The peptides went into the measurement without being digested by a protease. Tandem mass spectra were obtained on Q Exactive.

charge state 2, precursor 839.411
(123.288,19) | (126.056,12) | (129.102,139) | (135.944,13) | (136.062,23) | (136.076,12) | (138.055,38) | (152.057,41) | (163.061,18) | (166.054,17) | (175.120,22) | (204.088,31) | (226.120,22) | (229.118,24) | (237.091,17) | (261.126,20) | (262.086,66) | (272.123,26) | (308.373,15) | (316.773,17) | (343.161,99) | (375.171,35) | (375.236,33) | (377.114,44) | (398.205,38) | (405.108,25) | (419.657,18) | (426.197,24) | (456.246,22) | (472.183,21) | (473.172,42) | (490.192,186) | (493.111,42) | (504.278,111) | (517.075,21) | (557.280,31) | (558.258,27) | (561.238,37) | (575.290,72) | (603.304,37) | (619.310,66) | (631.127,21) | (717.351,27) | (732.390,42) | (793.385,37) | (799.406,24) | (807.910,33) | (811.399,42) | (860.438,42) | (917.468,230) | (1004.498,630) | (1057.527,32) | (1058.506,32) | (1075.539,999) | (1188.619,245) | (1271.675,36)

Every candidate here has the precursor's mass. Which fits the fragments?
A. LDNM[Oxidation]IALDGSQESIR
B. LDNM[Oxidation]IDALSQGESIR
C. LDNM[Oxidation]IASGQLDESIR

The answer is C. Matching b and y ions: 9 for A, 8 for B and 13 for C.

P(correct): 99%
Peak labels:
175.12,y1
229.12,b2
261.13,internal M[Oxidation]I
262.09,internal NM[Oxidation]
343.16,b3
375.17,internal NM[Oxidation]I
375.24,y3
377.11,internal DNM[Oxidation]
426.20,b4-CH4SO
472.18,b4-H2O
473.17,b4-NH3
490.19,b4
504.28,y4
619.31,y5
732.39,y6
860.44,y7
917.47,y8
1004.50,y9
1057.53,y10-H2O
1058.51,y10-NH3
1075.54,y10
1188.62,y11